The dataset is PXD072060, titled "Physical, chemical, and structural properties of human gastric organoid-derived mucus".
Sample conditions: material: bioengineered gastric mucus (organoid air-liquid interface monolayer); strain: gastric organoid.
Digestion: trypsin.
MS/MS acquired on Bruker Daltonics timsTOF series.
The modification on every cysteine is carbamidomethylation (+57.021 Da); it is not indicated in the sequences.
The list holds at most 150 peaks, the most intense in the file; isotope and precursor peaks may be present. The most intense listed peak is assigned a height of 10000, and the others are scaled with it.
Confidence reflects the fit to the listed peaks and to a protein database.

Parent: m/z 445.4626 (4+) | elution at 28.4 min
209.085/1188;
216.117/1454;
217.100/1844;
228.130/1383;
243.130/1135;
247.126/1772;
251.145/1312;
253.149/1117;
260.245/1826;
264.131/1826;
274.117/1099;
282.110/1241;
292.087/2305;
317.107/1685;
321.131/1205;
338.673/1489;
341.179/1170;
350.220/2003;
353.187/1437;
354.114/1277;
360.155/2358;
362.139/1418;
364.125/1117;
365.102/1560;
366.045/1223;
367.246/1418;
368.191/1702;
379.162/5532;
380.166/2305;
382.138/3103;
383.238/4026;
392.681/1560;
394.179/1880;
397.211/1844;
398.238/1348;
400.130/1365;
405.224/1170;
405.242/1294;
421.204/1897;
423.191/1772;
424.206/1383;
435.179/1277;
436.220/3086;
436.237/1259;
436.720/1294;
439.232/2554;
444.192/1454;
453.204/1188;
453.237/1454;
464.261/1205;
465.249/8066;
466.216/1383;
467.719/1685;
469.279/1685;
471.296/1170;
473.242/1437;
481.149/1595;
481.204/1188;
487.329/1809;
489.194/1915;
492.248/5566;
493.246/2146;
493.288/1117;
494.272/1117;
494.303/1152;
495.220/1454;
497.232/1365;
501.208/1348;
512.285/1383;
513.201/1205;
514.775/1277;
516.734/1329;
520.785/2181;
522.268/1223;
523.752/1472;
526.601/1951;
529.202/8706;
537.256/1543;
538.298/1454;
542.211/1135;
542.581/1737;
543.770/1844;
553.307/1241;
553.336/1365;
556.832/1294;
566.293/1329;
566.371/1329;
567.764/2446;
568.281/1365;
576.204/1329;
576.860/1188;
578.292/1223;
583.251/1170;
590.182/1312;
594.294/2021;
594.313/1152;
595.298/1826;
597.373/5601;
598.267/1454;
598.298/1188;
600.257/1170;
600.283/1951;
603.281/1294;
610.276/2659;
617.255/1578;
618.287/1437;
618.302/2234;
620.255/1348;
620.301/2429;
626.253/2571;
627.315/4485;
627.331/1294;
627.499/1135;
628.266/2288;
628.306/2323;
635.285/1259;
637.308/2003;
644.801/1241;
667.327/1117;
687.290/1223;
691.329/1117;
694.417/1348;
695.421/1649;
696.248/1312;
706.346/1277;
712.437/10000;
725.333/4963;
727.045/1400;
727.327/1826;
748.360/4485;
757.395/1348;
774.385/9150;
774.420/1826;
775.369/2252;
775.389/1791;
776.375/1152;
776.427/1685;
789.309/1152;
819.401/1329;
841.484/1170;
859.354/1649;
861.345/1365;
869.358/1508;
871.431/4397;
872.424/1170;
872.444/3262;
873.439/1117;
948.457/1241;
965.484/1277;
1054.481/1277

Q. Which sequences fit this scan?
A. SQYLQQCPFDEHVK
Assignment confidence: 99%
Alternatives: n/a

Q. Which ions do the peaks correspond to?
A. 360.16 PFD internal | 362.14 b3-NH3 | 364.13 DEH-H2O internal | 379.16 b3 | 380.17 b3 M+1 | 382.14 DEH internal | 383.24 y3 | 436.22 y7++ | 436.72 y7++ M+1 | 481.20 DEHV internal | 492.25 b4 | 494.27 y4-H2O | 512.29 y4 | 529.20 FDEH internal | 603.28 b5-NH3 | 610.28 y5-NH3 | 620.30 b5 | 626.25 PFDEH internal | 627.32 y5 | 635.29 y10-H2O++ | 748.36 b6 | 774.39 y6 | 775.39 y6 M+1 | 871.43 y7